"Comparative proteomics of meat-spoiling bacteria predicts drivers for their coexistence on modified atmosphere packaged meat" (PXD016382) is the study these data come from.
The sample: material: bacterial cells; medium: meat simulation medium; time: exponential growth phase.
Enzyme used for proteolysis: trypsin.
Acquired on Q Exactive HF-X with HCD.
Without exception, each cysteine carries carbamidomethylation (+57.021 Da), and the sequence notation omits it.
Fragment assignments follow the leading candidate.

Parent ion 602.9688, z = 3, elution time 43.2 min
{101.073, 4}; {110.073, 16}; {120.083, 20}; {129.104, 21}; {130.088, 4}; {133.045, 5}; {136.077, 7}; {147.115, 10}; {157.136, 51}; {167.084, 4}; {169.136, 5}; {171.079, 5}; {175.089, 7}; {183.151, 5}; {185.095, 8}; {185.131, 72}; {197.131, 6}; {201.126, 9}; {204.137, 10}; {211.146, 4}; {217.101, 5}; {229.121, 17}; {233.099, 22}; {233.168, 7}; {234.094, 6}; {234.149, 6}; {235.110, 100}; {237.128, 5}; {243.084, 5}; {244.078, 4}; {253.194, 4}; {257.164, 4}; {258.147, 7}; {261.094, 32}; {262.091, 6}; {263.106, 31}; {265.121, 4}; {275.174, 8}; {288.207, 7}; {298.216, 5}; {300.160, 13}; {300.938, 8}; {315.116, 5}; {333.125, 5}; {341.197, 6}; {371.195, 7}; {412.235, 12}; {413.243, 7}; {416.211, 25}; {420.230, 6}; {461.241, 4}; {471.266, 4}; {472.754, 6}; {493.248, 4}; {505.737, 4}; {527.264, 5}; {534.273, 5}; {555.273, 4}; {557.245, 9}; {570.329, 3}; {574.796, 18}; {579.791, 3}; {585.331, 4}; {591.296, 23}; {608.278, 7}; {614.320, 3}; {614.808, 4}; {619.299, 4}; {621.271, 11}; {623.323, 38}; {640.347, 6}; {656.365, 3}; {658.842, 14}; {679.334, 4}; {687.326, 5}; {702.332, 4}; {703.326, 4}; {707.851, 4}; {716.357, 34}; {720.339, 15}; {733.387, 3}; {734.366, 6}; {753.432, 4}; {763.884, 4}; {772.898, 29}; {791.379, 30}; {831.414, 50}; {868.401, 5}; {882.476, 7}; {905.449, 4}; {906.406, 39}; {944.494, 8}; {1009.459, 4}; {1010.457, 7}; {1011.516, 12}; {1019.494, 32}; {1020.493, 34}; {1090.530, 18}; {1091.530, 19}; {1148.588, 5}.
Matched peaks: 147.12 y1 +K | 204.14 y2 +G | 341.20 y3 +H | 412.24 y4 +A | 527.26 y5 +D | 640.35 y6 +I | 753.43 y7 +I | 882.48 y8 +E | 1011.52 y9 +E | 1148.59 y10 +H | 574.80 y10 2+ | 623.32 y11 2+ +P | 658.84 y12 2+ +A | 716.36 y13 2+ +D | 772.90 y14 2+ +I | 263.11 b2 +DF | 129.10 y1-H2O | 130.09 y1-NH3 | 614.32 y11-H2O 2+ | 614.81 y11-NH3 2+ | 235.11 a2 | 300.16 IDA internal | 110.07 H immonium | 120.08 F immonium
Best hit: DFIDAPHEEIIDAHGK
Probability: 99%
Intensity explained: 34%
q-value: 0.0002
Protein's organism: Carnobacterium maltaromaticum
Probable second peptide in the scan: IALDAEGNWSK (2+), giving 185.13 b2 | 234.15 y2 | 298.22 b3 | 413.24 b4 | 420.23 y3 | 534.27 y4 | 591.30 y5 | 720.34 y6 | 791.38 y7 | 906.41 y8 | 1019.49 y9 | 1090.53 y10